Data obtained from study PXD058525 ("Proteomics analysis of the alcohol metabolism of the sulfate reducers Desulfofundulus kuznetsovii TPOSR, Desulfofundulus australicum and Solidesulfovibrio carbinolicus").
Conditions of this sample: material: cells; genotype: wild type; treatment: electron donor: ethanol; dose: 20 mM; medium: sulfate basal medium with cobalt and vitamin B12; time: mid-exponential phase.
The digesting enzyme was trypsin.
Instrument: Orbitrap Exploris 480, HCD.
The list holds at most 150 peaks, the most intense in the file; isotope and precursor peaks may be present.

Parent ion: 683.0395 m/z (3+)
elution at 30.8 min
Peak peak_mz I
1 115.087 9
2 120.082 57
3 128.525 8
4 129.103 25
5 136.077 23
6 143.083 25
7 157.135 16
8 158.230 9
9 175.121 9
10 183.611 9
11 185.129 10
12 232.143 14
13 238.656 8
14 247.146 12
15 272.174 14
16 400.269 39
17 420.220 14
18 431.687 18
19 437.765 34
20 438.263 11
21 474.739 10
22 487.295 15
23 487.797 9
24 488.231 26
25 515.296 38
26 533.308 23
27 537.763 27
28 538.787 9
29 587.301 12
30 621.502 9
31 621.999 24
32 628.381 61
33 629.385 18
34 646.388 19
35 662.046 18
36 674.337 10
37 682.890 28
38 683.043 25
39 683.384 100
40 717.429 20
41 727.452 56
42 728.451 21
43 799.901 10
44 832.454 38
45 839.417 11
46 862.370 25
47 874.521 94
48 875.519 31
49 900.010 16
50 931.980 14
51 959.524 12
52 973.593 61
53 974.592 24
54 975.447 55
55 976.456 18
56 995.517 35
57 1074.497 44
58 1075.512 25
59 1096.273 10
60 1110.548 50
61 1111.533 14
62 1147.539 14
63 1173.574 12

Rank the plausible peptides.
ALGKDM[Oxidation]DDLVVFVLDKPR (confidence 99%)

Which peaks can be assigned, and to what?
874.521 -> y7, 628.381 -> y5, 973.593 -> y8, 120.082 -> immonium F, 727.452 -> y6, 975.447 -> b9, 1074.497 -> b10, 400.269 -> y3, 515.296 -> y4, 437.765 -> y7^2, 875.519 -> y7+i, 537.763 -> b10^2, 488.231 -> b9^2, 862.370 -> b8, 683.043 -> precursor^3, 974.592 -> y8+i, 728.451 -> y6+i, 976.456 -> b9+i, 629.385 -> y5+i, 431.687 -> b8^2, 157.135 -> a2, 487.295 -> y8^2, 272.174 -> y2, 931.980 -> y16^2, 587.301 -> b11^2, 1173.574 -> b11, 247.146 -> internal VF, 438.263 -> y7^2+i, 839.417 -> y14^2, 185.129 -> b2, 487.797 -> y8^2+i, 175.121 -> y1
Probably co-isolated: AALDYDALLTSGR, 2+, precursor 683.36. Ions: 143.083 -> b2, 232.143 -> y2, 420.220 -> y4, 533.308 -> y5, 646.388 -> y6, 717.429 -> y7, 832.454 -> y8, 995.517 -> y9, 1110.548 -> y10